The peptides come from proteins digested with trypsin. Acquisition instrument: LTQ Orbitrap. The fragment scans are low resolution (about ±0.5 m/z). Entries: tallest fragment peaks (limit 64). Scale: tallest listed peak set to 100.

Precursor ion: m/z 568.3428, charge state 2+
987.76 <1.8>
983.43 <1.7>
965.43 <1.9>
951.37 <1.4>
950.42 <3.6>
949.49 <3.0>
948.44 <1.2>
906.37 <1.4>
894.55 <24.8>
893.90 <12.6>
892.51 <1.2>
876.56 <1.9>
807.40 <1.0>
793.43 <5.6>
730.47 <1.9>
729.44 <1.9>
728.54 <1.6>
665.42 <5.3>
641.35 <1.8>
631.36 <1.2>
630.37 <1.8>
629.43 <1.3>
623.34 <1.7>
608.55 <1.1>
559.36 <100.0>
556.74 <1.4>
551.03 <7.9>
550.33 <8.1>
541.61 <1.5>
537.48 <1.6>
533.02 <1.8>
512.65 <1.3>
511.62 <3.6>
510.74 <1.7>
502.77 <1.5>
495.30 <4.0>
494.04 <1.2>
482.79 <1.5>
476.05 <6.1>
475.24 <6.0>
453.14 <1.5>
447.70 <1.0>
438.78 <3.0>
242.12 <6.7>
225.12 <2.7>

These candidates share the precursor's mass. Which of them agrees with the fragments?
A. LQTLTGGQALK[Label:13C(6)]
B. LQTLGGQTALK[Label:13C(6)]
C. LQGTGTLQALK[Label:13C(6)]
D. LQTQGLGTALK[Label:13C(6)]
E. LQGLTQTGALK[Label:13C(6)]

The answer is LQTQGLGTALK[Label:13C(6)], option D.

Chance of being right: 0.99
Assignments: parent-H2O^2 = 559.36 | y9 = 894.55 | b2 = 242.12 | y8 = 793.43 | y7 = 665.42 | y5 = 495.30 | y9-H2O^2 = 438.78 | b2-NH3 = 225.12